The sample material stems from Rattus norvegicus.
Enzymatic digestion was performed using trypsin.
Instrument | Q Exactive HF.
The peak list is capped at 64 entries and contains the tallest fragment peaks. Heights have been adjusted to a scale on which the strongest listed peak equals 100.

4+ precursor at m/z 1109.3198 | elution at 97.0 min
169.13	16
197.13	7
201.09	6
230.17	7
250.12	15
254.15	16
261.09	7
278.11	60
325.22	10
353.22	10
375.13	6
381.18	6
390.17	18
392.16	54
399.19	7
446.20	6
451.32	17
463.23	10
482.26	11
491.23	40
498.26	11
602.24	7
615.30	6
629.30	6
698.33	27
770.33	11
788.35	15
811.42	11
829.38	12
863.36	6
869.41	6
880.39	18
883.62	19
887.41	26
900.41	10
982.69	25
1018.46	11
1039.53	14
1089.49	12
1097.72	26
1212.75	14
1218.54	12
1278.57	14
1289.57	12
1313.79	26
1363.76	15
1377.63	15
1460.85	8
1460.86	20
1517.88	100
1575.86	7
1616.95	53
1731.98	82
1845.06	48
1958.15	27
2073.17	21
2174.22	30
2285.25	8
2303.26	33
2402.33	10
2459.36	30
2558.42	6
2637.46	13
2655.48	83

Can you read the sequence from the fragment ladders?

Precursor (4+) at m/z 1109.3198: neutral mass 4433.250 Da.

Take water plus a proton (19.018) as the start and read the y series from the C-terminus:
y1 451.32: +432.30 = K(+304.21)
y2 883.62: +432.30 = K(+304.21)
y3 982.69: +99.07 = V
y4 1097.72: +115.03 = D
y5 1212.75: +115.03 = D
y6 1313.79: +101.04 = T
y7 1460.86: +147.07 = F
y8 1517.88: +57.02 = G
y9 1616.95: +99.07 = V
y10 1731.98: +115.03 = D
y11 1845.06: +113.08 = L/I
y12 1958.15: +113.09 = L/I
y13 2073.17: +115.02 = D
y14 2174.22: +101.05 = T
y15 2303.26: +129.04 = E
y16 2402.33: +99.07 = V
y17 2459.36: +57.03 = G
y18 2558.42: +99.06 = V
y19 2655.48: +97.06 = P
Interval from the last y ion to the full peptide (MH+): 1778.78 = an unread stretch

Series: b; read from: N-terminus; start: a proton (1.007):
b2 278.11: +277.10 = possibly N + Y (order not shown)
b3 392.16: +114.05 = N
b4 491.23: +99.07 = V
b(n) 880.39: +389.16 = an unread stretch
b(n) 1278.57: +398.18 = an unread stretch
b(n) 1377.63: +99.06 = V

b 1377.63 plus y 2655.48 differs from the neutral mass plus two protons by 402.15 = an unread stretch

What the steps support is <277.10>NV<389.16><398.18>V<402.15>PVGVETDLLDVGFTDDVK(tmtpro)K(tmtpro); they leave the rest open. Leu and Ile weigh the same, so both are written L.

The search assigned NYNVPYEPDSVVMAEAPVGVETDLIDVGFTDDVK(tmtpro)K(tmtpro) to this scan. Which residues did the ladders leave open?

The gap of 277.10 is NY, calculated 277.106.
The gap of 389.16 is PYE, calculated 389.159.
The gap of 398.18 is PDSV, calculated 398.180.
The gap of 402.15 is MAEA, calculated 402.157.
The peptide's calculated mass is 4433.249 Da.

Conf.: 99%
Ion assignments:
m/z 169.13: int. VP-CO
m/z 197.13: int. VP
m/z 201.09: int. AE
m/z 250.12: a2
m/z 254.15: int. PVG
m/z 261.09: b2-NH3
m/z 278.11: b2
m/z 353.22: int. PVGV
m/z 375.13: b3-NH3
m/z 390.17: int. PYE
m/z 392.16: b3
m/z 399.19: int. PDSV
m/z 451.32: y1
m/z 463.23: a4
m/z 482.26: int. PVGVE
m/z 491.23: b4
m/z 498.26: int. PDSVV
m/z 602.24: int. PYEPD
m/z 629.30: int. PDSVVM
m/z 863.36: b7-NH3
m/z 880.39: b7
m/z 883.62: y2
m/z 982.69: y3
m/z 1097.72: y4
m/z 1212.75: y5
m/z 1278.57: b11
m/z 1313.79: y6
m/z 1363.76: y20²⁺
m/z 1377.63: b12
m/z 1460.86: y7
m/z 1517.88: y8
m/z 1616.95: y9
m/z 1731.98: y10
m/z 1845.06: y11
m/z 1958.15: y12
m/z 2073.17: y13
m/z 2174.22: y14
m/z 2285.25: y15-H2O
m/z 2303.26: y15
m/z 2402.33: y16
m/z 2459.36: y17
m/z 2558.42: y18
m/z 2637.46: y19-H2O
m/z 2655.48: y19